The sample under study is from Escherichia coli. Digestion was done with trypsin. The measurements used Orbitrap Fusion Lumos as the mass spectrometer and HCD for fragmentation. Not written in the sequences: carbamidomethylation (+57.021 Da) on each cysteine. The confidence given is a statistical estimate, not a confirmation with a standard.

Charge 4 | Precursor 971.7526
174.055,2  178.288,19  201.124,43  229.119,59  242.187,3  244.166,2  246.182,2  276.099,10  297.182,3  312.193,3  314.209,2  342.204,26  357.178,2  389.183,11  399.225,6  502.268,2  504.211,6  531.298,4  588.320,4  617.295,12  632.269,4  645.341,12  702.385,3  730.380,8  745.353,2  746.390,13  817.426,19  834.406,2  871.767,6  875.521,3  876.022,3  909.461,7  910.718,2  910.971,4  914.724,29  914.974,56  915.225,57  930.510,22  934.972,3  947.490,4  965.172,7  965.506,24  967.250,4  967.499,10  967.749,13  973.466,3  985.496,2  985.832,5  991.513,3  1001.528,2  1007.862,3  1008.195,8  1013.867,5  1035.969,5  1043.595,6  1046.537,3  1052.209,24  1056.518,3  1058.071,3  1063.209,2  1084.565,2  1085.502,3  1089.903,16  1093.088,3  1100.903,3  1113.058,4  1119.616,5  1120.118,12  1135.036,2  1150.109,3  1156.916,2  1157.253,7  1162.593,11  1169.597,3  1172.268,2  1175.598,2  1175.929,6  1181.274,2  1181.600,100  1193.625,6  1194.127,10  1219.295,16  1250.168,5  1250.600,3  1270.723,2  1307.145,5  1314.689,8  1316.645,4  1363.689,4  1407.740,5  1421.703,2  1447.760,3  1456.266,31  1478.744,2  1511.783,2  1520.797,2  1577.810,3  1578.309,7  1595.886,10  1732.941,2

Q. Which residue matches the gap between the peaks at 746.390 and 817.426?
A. The gap equals 71.036 and corresponds to alanine (A), which has a residue mass of 71.037.

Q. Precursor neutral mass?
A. It comes to 3882.981 Da, via (m/z − 1.00728) × 4.

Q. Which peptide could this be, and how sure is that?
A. DLIGW[+31.9898]IDQPSVELSNALMHHPDINLILATGGPGMVK [very likely, 90%]

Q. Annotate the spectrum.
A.
246.182,y2
531.298,y5
588.320,y6
645.341,y7
746.390,y8
817.426,y9
930.510,y10
1043.595,y11
1270.723,y13
1595.886,y16
1732.941,y17
1093.088,y21^2
1150.109,y22^2
1193.625,y23^2
1250.168,y24^2
1314.689,y25^2
1407.740,y27^2
1456.266,y28^2
1013.867,y29^3
1577.810,y30^2
1052.209,y30^3
1089.903,y31^3
1162.593,y32^3
1181.600,y33^3
1219.295,y34^3
914.724,y34^4
229.119,b2
342.204,b3
399.225,b4
617.295,b5
730.380,b6
973.466,b8
834.406,b22^3
985.496,b26^3
1084.565,y21-17^2
1447.760,y28-17^2
1511.783,y29-17^2
201.124,a2
314.209,a3
702.385,a6
967.250,prec-18^4
967.499,prec-17^4
276.099,int. GW[+31.9898]
357.178,int. IDQ
389.183,int. IGW[+31.9898]
502.268,int. LIGW[+31.9898]
504.211,int. GW[+31.9898]ID
914.974,y34^4 isotope
915.225,y34^4 2nd isotope
967.749,prec-17^4 isotope
985.832,b26^3 isotope
1194.127,y23^2 isotope
1578.309,y30^2 isotope